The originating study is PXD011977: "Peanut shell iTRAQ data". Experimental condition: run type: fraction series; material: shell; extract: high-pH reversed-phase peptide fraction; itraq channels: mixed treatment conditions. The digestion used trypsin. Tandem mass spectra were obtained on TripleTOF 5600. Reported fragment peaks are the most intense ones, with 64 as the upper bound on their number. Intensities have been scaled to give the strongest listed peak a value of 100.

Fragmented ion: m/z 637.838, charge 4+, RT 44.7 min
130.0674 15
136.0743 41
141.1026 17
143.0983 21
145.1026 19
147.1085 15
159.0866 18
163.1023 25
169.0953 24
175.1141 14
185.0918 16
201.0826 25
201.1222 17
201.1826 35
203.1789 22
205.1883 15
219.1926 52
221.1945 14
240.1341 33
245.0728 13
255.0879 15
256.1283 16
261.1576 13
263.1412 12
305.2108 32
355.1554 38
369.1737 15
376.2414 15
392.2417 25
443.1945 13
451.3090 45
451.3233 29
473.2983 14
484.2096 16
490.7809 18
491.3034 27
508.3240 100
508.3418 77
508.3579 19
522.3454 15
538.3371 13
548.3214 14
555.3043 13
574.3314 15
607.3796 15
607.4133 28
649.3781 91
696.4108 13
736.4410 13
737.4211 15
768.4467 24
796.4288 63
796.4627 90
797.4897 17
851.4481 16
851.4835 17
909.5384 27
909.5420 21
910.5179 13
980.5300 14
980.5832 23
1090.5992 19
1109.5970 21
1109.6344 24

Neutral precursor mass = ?
From (m/z − 1.00728) × 4 we get 2547.323 Da.

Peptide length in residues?
A total of 19 residues.

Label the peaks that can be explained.
mz,ion
451.3233,y1 +K[iTRAQ8plex]
508.3418,y2 +G
607.4133,y3 +V
736.4410,y4 +E
851.4835,y5 +D
1090.5992,y8 +PAA
392.2417,b1 +[iTRAQ8plex]-S
491.3034,b2 +V
649.3781,b4 +TG
796.4627,b5 +F
909.5384,b6 +L
980.5832,b7 +A
1109.5970,b8 +E
473.2983,b2-H2O
240.1341,internal PAA
256.1283,internal SPA
484.2096,internal PAADE
136.0743,Imm-Y

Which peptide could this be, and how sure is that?
[iTRAQ8plex]-SVTGFLAEVYSPAADEVGK[iTRAQ8plex], probability 99%

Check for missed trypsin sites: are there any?
No site was missed.

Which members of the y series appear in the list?
y1, y2, y3, y4, y5 and y8.

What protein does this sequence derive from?
RNA helicase (Ahy_A06g027246, A0A445CN09), residues 587 to 605 (other genes whose proteins hold it: 1).